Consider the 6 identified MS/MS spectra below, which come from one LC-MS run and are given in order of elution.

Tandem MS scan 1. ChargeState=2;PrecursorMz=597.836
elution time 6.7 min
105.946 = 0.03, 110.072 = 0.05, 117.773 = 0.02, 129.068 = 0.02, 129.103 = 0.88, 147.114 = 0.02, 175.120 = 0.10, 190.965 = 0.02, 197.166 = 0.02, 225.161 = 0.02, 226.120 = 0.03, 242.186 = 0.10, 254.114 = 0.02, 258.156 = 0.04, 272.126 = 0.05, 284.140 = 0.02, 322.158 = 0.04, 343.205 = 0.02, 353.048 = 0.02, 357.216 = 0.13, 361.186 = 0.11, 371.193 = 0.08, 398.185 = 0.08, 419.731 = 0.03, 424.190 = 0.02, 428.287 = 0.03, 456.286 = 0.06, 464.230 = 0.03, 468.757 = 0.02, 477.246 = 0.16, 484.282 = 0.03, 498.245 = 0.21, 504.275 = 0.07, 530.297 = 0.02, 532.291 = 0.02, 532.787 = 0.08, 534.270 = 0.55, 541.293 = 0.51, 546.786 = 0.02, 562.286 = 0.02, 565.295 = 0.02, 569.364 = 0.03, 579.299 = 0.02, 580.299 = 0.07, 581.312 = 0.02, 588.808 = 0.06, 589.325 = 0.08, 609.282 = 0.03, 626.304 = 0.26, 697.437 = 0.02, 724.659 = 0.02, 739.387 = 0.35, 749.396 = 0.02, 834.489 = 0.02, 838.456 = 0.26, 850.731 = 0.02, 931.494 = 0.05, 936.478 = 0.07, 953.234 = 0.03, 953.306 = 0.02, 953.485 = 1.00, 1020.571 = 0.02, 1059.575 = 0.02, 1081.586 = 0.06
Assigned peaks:
953.485  y8
541.293  y9^2+
739.387  y6
626.304  y5
838.456  y7
498.245  y4
477.246  y8^2+
357.216  b3
361.186  y3
242.186  b2
175.120  y1
532.787  y9-17^2+
589.325  prec-17^2+
1081.586  y9
456.286  b4
110.072  Imm-H
419.731  y7^2+
609.282  y5-17
569.364  b5
428.287  a4
532.291  y9-18^2+
834.489  b7
225.161  b2-17
Proposed peptide: IKDVLQHGER
Estimated probability: 99%
Other candidates: none close
Formula: C51H87N17O16
Theoretical neutral mass: 1193.6517 Da

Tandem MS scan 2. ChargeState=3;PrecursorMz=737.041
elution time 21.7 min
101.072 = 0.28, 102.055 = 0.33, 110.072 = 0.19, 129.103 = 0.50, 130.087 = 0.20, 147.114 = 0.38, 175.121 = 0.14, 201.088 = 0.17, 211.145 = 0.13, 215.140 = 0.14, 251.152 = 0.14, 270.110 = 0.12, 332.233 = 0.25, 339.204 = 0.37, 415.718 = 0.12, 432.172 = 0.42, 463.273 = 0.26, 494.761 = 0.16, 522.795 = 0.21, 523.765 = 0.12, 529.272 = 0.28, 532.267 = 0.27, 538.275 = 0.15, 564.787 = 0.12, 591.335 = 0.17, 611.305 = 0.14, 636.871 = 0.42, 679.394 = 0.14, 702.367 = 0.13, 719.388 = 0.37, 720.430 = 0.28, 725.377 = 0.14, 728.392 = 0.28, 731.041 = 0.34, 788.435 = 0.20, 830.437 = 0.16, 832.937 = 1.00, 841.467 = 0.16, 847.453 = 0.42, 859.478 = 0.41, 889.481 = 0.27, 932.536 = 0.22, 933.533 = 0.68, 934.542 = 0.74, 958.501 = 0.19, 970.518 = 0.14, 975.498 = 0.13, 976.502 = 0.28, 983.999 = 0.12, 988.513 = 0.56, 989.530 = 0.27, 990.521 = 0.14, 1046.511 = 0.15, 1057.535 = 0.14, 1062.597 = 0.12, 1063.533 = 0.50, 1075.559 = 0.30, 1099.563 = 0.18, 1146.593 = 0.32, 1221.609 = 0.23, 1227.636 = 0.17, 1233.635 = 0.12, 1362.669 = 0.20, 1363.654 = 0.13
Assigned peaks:
988.513  b8
1063.533  y9
129.103  y1-18
847.453  y7
859.478  b7
147.114  y1
719.388  y6
731.041  prec-18^3+
102.055  a1
1146.593  b10
1075.559  b9
976.502  y8
529.272  b9-18^2+
101.072  Imm-Q
532.267  y9^2+
463.273  y4
332.233  y3
1221.609  y11
1362.669  b12
130.087  y1-17
788.435  b6
958.501  y8-18
201.088  internal AE
591.335  y5
830.437  y7-17
494.761  b8^2+
841.467  b7-18
538.275  b9^2+
1046.511  y9-17
215.140  a2
611.305  y11^2+
1057.535  b9-18
970.518  b8-18
975.498  y17-17^2+
702.367  y6-17
415.718  y7-17^2+
983.999  y17^2+
1233.635  b11
523.765  y9-17^2+
564.787  b10-18^2+
Proposed peptide: ELLREFAESASEQQQMGKK
Estimated probability: 99%
Other candidates: none close
Formula: C93H153N27O33S
Theoretical neutral mass: 2208.0845 Da

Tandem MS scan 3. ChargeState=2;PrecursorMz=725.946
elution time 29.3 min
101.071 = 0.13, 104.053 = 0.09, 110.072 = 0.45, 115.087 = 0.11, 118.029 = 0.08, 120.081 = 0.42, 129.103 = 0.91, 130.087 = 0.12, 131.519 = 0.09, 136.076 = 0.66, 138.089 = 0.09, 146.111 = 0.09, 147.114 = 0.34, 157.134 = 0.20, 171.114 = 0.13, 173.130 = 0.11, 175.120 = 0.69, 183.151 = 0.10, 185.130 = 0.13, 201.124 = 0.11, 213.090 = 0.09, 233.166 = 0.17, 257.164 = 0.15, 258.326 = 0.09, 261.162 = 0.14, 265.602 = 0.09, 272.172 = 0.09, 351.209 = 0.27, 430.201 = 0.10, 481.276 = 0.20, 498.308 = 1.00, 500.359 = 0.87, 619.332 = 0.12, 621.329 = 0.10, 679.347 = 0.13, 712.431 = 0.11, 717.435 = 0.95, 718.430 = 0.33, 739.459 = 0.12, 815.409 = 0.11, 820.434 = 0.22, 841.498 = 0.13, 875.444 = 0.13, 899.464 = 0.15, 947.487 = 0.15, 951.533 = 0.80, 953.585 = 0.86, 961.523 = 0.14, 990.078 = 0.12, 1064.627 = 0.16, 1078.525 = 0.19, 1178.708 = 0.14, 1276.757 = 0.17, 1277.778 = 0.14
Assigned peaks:
498.308  b4
717.435  prec-17^2+
500.359  y4
953.585  y9
951.533  b9
175.120  y1
481.276  b4-17
1276.757  b12
1064.627  b10
257.164  y2-17
171.114  internal LG
739.459  b7
712.431  y6
213.090  internal PD
Proposed peptide: RLLDLGAPDIIVR
Estimated probability: 90%
Other candidates: none close
Formula: C65H115N19O18
Theoretical neutral mass: 1449.8667 Da

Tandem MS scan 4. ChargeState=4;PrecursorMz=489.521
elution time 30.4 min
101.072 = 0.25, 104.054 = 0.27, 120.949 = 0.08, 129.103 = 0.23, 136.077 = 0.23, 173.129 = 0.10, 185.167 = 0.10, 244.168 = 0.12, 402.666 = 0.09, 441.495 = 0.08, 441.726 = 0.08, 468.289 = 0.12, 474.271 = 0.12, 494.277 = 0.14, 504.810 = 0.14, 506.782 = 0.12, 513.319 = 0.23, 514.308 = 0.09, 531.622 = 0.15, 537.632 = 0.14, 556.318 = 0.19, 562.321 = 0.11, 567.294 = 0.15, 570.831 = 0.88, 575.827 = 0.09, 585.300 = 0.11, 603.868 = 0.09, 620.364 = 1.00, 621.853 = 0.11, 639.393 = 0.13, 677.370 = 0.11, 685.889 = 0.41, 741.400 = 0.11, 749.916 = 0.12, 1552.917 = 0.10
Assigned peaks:
620.364  y10^2+
570.831  y9^2+
685.889  y11^2+
104.054  Imm-M
101.072  a1
513.319  y8^2+
129.103  y1-18
567.294  b5-18
504.810  y8-17^2+
749.916  y12^2+
585.300  b5
741.400  y12-17^2+
562.321  y9-17^2+
677.370  y11-17^2+
Proposed peptide: QTVQQMVDQVLRRPEK
Estimated probability: 90%
Other candidates: none close
Formula: C82H143N27O26S
Theoretical neutral mass: 1954.0418 Da

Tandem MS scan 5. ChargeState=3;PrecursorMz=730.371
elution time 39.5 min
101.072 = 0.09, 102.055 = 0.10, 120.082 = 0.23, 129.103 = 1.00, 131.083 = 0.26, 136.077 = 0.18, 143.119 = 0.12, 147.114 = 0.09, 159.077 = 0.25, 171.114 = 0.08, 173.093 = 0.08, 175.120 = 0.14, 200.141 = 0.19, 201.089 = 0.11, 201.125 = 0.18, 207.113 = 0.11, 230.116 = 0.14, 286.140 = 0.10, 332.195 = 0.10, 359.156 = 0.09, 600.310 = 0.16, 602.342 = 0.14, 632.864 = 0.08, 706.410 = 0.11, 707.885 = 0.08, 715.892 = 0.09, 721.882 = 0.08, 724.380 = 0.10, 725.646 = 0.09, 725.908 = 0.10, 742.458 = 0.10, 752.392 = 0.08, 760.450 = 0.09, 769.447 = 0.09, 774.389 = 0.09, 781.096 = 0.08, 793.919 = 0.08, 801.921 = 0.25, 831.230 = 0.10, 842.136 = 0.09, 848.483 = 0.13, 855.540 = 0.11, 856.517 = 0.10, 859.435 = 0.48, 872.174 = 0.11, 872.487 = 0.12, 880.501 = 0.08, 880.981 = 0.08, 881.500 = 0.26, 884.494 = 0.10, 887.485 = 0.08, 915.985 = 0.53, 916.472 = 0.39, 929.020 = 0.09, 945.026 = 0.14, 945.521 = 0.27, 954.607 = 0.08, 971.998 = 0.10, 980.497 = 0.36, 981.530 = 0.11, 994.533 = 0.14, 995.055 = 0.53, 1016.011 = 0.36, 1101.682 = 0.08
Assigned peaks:
915.985  y15^2+
859.435  y14^2+
1016.011  y17^2+
980.497  y16^2+
131.083  a2
801.921  y13^2+
159.077  b2
602.342  y4
175.120  y1
230.116  b3
102.055  Imm-E
724.380  prec-18^3+
971.998  y16-17^2+
286.140  internal LGD
101.072  Imm-Q
774.389  y6
359.156  b4
887.485  y7
Proposed peptide: SAAELDTLERDTLGDWLQR
Estimated probability: 99%
Other candidates: none close
Formula: C93H149N27O34
Theoretical neutral mass: 2188.0760 Da

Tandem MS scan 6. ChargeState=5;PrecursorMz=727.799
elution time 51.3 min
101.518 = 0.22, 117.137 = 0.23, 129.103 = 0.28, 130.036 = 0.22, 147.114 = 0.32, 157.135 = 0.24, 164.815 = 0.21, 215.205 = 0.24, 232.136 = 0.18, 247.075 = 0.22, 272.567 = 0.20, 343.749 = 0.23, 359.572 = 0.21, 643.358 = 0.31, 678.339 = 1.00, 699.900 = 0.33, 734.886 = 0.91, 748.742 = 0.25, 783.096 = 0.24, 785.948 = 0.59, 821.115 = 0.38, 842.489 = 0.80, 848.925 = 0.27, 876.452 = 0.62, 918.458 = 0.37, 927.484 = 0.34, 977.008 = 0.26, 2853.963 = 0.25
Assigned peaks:
678.339  b12^2+
734.886  b13^2+
842.489  y15^2+
876.452  b16^2+
785.948  y14^2+
918.458  b17-17^2+
699.900  y12^2+
147.114  y1
643.358  y11^2+
129.103  y1-18
Proposed peptide: RSPLPEAGRFEDIPADTVLTAIGEQVDRELLVK
Estimated probability: 90%
Other candidates: none close
Formula: C160H264N44O52
Theoretical neutral mass: 3633.9366 Da

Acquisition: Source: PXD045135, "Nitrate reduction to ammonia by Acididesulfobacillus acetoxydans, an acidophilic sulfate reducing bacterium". The sample derives from Acididesulfobacillus acetoxydans. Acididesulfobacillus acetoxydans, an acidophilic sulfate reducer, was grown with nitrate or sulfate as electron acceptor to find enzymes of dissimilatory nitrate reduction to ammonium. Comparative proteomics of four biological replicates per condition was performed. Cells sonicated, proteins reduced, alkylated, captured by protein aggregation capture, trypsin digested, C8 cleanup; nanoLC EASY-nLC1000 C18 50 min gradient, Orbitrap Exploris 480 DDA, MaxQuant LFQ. Conditions of this sample: strain: DSM 29876; material: cells; medium: anoxic basal medium with glycerol and yeast extract; time: mid-exponential phase; treatment: nitrate as electron acceptor (20 mM nitrate). Protein cleavage by trypsin. Run on Orbitrap Exploris 480, fragmented with HCD.